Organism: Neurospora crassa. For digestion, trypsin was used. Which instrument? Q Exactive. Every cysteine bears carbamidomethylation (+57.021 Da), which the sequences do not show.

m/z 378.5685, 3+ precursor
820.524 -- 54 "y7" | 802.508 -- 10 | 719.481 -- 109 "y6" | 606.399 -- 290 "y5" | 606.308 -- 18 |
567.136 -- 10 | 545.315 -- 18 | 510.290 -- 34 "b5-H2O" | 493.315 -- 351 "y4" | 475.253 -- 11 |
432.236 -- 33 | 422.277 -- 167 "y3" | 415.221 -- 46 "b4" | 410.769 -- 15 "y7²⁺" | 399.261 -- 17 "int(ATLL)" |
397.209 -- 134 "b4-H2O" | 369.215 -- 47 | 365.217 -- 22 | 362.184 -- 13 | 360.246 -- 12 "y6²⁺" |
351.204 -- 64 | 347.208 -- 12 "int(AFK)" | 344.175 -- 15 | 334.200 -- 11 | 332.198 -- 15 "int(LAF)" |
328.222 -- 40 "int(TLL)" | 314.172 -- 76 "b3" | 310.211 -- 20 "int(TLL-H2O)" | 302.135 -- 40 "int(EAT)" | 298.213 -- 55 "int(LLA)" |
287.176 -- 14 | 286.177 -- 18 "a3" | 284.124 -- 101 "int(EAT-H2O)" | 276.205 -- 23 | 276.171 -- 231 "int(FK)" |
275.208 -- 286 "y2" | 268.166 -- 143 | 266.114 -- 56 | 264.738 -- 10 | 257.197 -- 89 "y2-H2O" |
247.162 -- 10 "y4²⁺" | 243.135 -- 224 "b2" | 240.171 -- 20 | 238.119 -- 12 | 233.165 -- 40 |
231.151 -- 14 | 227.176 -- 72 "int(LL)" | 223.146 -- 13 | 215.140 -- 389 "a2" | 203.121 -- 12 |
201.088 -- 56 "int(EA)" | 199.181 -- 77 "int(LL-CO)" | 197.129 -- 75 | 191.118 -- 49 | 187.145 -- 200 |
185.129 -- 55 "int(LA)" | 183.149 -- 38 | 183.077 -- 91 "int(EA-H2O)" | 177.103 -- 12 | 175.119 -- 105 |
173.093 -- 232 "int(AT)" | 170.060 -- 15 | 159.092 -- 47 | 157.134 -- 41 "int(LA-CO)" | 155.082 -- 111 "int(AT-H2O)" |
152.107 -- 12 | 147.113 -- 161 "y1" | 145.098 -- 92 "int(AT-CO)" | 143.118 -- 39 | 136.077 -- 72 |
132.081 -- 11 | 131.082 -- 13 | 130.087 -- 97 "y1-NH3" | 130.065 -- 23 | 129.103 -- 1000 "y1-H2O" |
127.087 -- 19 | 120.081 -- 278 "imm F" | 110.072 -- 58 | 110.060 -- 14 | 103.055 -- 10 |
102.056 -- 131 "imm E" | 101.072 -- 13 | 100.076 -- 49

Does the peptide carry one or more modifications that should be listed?
No reportable modification.

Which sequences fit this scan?
LEATLLAFKK
Confidence: 0.99
Other possibilities: n/a